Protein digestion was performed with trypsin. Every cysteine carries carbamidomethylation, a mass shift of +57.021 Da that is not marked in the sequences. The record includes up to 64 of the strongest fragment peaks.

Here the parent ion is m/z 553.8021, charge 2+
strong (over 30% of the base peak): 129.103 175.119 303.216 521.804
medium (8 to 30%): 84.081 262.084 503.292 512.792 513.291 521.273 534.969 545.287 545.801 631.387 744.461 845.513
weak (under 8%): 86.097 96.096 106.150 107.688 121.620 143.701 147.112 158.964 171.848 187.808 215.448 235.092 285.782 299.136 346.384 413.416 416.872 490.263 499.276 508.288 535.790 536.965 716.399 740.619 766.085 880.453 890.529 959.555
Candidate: M[Oxidation]NTLKAEKR (prob. 99%)
Modifications: oxidation on M1; Molecular formula: C45H83N15O15S; Precursor mass error: -1.6 ppm; Bond coverage: 7 of 8; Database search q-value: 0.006; Observed mass: 1105.590 Da
Matched peaks: {"175.119": "y(1)", "303.216": "y(2)", "503.292": "y(4)", "631.387": "y(5)", "744.461": "y(6)", "845.513": "y(7)", "959.555": "y(8)", "262.084": "b(2)", "299.136": "b(3)-CH4SO", "521.804": "precursor-CH4SO++", "545.287": "precursor-NH3++", "84.081": "immonium K-NH3", "86.097": "immonium L/I"}